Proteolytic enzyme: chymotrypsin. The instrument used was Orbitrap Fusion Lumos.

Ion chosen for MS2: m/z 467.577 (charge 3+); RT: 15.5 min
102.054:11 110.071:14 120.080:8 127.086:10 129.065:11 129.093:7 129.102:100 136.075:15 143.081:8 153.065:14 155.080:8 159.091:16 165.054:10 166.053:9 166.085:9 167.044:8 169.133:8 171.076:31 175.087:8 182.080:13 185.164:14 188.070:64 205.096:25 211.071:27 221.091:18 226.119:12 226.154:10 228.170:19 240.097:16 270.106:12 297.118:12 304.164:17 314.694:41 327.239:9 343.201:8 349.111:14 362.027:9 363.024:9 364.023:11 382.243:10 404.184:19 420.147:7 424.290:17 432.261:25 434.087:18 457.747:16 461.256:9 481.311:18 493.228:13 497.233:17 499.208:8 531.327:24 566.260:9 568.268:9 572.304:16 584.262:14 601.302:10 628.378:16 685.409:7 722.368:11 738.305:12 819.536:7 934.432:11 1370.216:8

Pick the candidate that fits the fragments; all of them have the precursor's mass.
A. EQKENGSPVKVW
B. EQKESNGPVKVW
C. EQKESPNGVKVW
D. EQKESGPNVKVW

B

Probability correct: 0.99
Assigned peaks: 102.054 -> a1 | 159.091 -> immonium W | 205.096 -> y1 | 240.097 -> b2-H2O | 304.164 -> y2 | 314.694 -> y5²⁺ | 327.239 -> VKV internal | 343.201 -> y6²⁺ | 382.243 -> GPVK internal | 424.290 -> PVKV internal | 432.261 -> y3 | 497.233 -> b4-H2O | 531.327 -> y4 | 572.304 -> y10²⁺ | 584.262 -> b5-H2O | 628.378 -> y5 | 685.409 -> y6